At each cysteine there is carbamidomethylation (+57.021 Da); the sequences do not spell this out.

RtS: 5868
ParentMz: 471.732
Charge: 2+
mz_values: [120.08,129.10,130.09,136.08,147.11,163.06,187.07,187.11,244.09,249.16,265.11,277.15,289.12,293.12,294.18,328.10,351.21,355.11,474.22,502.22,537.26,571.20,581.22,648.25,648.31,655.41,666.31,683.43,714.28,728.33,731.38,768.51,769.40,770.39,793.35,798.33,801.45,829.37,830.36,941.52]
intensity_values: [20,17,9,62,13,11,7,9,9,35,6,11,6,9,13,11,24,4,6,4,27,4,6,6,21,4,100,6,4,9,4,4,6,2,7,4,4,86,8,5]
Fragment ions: 666.31 [y6] | 829.37 [y7] | 136.08 [imm. Y] | 249.16 [a2] | 537.26 [y5] | 351.21 [y3] | 648.31 [y6-H2O] | 129.10 [y1-H2O] | 147.11 [y1] | 294.18 [y2] | 277.15 [b2] | 130.09 [y1-NH3] | 244.09 [internal-GEG] | 293.12 [internal-YE]
ID: IYEGEGFK
Confidence in the match: very strong, 99%
PTMs: none
Chemical formula: C44H63N9O14
Calculated monoisotopic mass: 941.4494 Da
Share of listed intensity explained: 73%
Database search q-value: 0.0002
Precursor neutral mass: 941.449 Da

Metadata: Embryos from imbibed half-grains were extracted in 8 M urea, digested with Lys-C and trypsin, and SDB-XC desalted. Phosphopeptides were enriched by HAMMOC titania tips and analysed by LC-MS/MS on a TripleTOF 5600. Experimental condition: organism: Hordeum vulgare; strain: Golden Promise; material: embryo; extract: phosphopeptide enrichment (HAMMOC, titania). The digesting enzyme was trypsin. Data acquired on TripleTOF 5600.